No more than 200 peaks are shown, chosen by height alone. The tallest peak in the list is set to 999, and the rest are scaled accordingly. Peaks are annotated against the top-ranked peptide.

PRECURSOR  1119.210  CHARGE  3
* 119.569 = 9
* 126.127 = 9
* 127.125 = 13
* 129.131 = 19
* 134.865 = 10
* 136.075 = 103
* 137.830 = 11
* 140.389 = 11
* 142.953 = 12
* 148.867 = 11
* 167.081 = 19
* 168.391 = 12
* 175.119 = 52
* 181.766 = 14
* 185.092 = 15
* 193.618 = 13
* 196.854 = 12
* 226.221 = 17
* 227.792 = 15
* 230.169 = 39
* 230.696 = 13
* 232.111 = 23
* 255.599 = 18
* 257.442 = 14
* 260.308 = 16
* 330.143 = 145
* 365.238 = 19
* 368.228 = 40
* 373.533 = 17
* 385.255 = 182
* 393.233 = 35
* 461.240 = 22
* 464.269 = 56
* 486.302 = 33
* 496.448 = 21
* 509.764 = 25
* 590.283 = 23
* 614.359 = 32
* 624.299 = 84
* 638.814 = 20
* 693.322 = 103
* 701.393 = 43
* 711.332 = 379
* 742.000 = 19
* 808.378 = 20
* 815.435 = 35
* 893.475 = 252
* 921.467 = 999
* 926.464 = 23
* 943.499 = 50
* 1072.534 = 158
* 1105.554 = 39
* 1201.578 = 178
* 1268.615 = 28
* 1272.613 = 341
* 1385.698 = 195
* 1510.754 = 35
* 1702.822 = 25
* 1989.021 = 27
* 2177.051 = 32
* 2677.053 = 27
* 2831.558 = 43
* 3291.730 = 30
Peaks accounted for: 126.127 reporter ion, 127.125 reporter ion, 129.131 reporter ion, 136.075 Imm-Y, 167.081 SP-H2O internal, 175.119 y1, 185.092 SP internal, 230.169 whole tag, 365.238 a1, 368.228 y3-NH3, 385.255 y3, 393.233 b1, 461.240 LPSY internal, 464.269 b2, 486.302 y4, 590.283 PSYLE internal, 614.359 y5, 624.299 b3, 693.322 b4-H2O, 701.393 y6, 711.332 b4, 808.378 b5, 815.435 y7, 893.475 a6, 921.467 b6, 926.464 y8-NH3, 943.499 y8, 1072.534 y9, 1105.554 b8, 1201.578 y10, 1268.615 b9, 1272.613 y11, 1385.698 y12, 1510.754 b11
Best hit: [TMT6plex]-YAC[Carbamidomethyl]SPLPSYLEGSGC[Carbamidomethyl]VIAEEQNSQTPLR (secure, 99%)
Formula: C141[13C]4H228N37[15N]O49S2 | Calculated mass: 3354.6063 Da | Matched intensity: 85% | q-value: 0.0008 | From protein: Nuclear pore complex protein Nup98-Nup96 (NUP98, P52948) | Residues: 1462-1489 | Species: Homo sapiens | Order not fixed by the main ion series: P7-S8, L10-E11, G12-V16, P26-L27

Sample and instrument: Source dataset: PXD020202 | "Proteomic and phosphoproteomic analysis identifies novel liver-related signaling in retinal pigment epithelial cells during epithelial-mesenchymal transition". Source organism: Homo sapiens. The sample: strain: hiPSC-derived retinal pigment epithelium (from IMR-90 fibroblast iPSCs); material: cells. Proteolysis: trypsin. Tandem mass spectra were obtained on Q Exactive. Processing: isotope clusters collapsed and converted to charge 1; other peaks left as measured.